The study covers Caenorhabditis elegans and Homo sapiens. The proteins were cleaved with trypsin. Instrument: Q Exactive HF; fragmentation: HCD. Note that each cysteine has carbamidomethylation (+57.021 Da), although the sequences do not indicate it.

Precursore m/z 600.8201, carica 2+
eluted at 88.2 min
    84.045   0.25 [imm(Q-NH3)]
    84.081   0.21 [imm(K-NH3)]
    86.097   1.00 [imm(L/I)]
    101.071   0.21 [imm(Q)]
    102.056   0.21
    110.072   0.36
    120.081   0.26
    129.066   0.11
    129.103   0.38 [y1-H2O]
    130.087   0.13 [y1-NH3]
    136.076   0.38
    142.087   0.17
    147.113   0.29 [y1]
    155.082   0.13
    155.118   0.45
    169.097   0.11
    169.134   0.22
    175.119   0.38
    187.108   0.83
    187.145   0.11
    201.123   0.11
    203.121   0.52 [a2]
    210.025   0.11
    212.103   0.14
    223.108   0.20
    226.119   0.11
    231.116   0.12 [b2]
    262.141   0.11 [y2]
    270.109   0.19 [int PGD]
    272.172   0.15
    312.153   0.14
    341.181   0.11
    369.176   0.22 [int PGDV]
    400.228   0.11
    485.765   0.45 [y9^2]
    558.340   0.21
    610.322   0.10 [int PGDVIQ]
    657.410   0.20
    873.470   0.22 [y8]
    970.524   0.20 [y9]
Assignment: VMPGDVIQVDK, 0.90
PTMs: none
Error: +3.0 ppm
Backbone bonds with an ion: 4 of 10
Precursor neutral mass: 1199.626 Da